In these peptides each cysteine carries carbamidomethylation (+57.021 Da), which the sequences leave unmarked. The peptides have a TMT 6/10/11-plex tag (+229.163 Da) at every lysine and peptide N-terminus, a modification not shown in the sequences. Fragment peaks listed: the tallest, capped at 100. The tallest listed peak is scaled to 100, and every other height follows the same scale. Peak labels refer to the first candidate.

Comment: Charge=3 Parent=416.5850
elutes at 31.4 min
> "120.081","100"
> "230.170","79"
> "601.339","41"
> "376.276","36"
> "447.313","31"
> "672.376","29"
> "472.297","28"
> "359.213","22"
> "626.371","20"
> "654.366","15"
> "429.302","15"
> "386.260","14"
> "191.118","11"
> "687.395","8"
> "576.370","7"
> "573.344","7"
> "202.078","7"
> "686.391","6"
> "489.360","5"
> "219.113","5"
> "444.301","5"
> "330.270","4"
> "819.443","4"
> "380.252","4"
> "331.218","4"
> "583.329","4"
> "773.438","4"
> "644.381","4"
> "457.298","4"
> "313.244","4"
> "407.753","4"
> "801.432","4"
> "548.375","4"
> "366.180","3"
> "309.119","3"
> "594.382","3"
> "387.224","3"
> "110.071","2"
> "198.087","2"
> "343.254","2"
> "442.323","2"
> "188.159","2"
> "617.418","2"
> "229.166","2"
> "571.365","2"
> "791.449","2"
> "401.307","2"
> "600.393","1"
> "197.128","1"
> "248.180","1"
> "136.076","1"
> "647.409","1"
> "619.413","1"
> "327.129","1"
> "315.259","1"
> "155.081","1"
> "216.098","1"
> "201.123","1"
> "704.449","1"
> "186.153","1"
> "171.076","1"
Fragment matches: -
Match: unassigned

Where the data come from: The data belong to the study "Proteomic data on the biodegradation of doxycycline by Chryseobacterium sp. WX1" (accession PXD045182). Sampled organism(s): Chryseobacterium sp. P567. Protease: trypsin. The instrument in this experiment was Orbitrap Exploris 480; ions were fragmented by HCD.